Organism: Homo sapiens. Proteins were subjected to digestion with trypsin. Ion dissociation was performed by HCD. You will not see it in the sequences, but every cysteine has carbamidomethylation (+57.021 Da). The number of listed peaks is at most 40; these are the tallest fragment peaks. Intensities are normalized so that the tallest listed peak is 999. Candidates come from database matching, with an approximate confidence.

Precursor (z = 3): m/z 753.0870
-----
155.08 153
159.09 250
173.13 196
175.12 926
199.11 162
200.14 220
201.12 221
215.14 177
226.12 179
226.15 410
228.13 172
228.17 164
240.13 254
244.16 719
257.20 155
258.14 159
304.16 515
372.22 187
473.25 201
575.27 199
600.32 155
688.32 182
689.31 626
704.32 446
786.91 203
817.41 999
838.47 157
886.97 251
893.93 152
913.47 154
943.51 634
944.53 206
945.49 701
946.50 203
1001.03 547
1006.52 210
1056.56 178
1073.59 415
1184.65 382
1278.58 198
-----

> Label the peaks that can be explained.
175.12 is y1 +R, 304.16 is y2 +E, 575.27 is y5 +AAE, 704.32 is y6 +E, 817.41 is y7 +L, 945.49 is y8 +K, 473.25 is y8^2, 1073.59 is y9 +K, 786.91 is y13^2, 886.97 is y15^2 +SL, 1001.03 is y17^2 +DL, 257.20 is b2 +KK, 372.22 is b3 +D, 943.51 is b8, 1184.65 is b10 +IQ, 1056.56 is y9-NH3, 173.13 is int LS-CO, 201.12 is int LS

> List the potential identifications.
KKDLSLEEIQKKLEAAEER
How sure: very high

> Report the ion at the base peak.
At m/z 817.41: y7, corresponding to the last 7 residues (LEAAEER), charge 1+.

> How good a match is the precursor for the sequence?
The error is +2.9 ppm, given a calculated m/z of 753.0848.

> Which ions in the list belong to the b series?
b2, b3, b8 and b10.